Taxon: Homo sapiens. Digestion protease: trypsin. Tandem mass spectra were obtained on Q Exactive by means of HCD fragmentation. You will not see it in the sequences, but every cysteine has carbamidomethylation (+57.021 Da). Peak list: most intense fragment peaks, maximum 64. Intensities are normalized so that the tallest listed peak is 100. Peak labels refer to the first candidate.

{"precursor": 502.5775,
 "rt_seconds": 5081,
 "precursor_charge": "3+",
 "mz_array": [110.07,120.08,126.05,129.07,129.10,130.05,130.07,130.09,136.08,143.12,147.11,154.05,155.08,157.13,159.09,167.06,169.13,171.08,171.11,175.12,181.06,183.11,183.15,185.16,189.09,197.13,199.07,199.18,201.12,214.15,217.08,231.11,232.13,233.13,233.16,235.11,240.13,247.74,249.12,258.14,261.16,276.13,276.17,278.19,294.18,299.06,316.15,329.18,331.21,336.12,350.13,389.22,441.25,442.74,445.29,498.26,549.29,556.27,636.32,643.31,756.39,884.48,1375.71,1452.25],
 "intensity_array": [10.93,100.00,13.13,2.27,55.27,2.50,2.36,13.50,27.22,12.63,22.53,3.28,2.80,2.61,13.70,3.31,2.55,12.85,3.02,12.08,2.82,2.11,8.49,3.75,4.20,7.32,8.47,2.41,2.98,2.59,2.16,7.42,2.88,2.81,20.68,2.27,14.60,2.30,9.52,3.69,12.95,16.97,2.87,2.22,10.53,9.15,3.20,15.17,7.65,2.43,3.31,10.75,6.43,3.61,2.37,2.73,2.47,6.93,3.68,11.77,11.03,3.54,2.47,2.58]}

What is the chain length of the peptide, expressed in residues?
Number of residues: 12.

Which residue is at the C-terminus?
Lysine (K)

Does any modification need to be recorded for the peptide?
No modifications to list.

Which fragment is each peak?
147.11 y1, 294.18 y2, 441.25 y3, 556.27 y4, 643.31 y5, 756.39 y6, 884.48 y7, 442.74 y7(2+), 217.08 b2, 129.10 y1-18, 130.09 y1-17, 276.17 y2-18, 498.26 y8-18(2+), 636.32 y10-18(2+), 199.07 b2-18, 189.09 a2, 316.15 int LSD, 350.13 int SDF, 120.08 immonium F

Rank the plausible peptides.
{"ESEFEKLSDFFK": 0.99}

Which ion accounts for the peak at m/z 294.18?
You are looking at y2 at m/z 294.18, which corresponds to the last 2 residues (FK), charge 1+.

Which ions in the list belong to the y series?
y1, y2, y3, y4, y5, y6 and y7.

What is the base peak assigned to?
mz=120.08; ion=immonium F; description=the immonium ion of phenylalanine